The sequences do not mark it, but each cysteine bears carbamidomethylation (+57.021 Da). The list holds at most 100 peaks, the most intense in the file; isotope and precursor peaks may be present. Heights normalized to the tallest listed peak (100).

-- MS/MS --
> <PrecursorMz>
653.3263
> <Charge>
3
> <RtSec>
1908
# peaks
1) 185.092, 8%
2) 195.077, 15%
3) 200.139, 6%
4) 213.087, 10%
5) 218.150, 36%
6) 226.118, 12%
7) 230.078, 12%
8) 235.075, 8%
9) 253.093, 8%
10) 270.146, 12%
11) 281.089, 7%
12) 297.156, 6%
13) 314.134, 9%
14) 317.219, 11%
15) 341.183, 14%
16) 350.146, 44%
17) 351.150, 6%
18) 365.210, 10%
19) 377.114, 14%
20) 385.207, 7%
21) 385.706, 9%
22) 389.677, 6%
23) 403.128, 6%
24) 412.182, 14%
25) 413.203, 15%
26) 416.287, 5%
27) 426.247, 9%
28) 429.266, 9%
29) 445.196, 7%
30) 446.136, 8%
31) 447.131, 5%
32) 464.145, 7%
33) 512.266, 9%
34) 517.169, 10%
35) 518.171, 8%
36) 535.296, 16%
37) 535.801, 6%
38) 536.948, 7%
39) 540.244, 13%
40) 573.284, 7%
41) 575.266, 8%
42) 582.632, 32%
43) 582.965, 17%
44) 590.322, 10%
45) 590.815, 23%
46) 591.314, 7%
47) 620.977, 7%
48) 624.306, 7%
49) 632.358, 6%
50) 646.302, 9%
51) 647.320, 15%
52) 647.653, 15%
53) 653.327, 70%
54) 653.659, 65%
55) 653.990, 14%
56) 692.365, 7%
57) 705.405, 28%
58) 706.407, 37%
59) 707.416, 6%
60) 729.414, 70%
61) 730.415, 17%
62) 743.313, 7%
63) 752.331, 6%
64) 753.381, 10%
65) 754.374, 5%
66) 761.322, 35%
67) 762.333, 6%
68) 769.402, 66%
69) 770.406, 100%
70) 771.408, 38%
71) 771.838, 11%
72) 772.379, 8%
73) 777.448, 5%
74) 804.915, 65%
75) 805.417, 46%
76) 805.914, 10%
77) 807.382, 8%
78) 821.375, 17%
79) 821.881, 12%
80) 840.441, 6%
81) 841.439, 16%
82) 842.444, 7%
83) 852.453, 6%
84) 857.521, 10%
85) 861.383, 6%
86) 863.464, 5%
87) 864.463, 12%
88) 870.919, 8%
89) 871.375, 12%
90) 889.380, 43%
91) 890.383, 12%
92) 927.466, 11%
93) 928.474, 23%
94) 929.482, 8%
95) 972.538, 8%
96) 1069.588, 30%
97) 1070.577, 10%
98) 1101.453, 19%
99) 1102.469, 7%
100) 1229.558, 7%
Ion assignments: y2 218.150; y3 317.219; y4 416.287; y6 632.358; y7 729.414; y7^2 365.210; y8 857.521; y8^2 429.266; y9 972.538; y10 1069.588; y10^2 535.296; y13^2 692.365; y15^2 804.915; y15^3 536.948; y16^3 582.632; y17^3 620.977; b2 213.087; b3 350.146; b5 575.266; b6 646.302; b7 761.322; b8 889.380; b8^2 445.196; b10 1101.453; b11 1229.558; b14^2 771.838; b15^2 821.375; b16^2 870.919; y2-H2O 200.139; y11-H2O^2 590.322; y11-NH3^2 590.815; b2-H2O 195.077; b7-H2O 743.313; b8-H2O 871.375; a2 185.092; a8 861.383; parent-H2O^3 647.320; parent^3 653.327; int(PQ) 226.118; int(DH) 253.093; int(PQA) 297.156; int(PSE) 314.134; int(PDK) 341.183; int(PQAD) 412.182; int(PSEV) 413.203; int(PQADQ) 540.244; b3 isotope 351.150; y10^2 isotope 535.801; y16^3 isotope 582.965; y11-NH3^2 isotope 591.314; parent-H2O^3 isotope 647.653; parent^3 isotope 653.659; parent^3 2nd isotope 653.990; y7 isotope 730.415; y15^2 isotope 805.417; y15^2 2nd isotope 805.914; b15^2 isotope 821.881; b8 isotope 890.383
Candidate: PDHPQADQPDKPSEVVAK (99%)
Modifications: none | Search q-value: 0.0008 | Protein match: Uncharacterized protein (RvY_00942-1, A0A1D1UEJ7) | Location: 111-128 | Organism: Ramazzottius varieornatus | Neutral mass: 1956.957 Da | Specificity: one end was not made by the enzyme

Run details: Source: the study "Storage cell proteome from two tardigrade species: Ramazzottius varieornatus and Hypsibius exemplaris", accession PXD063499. Species listed for the study: Ramazzottius varieornatus and Hypsibius exemplaris. Recorded for this sample: material: storage cells; treatment: starved 48 h. Proteolytic enzyme: trypsin. Spectra were acquired by HCD fragmentation; the instrument was Orbitrap Exploris 480.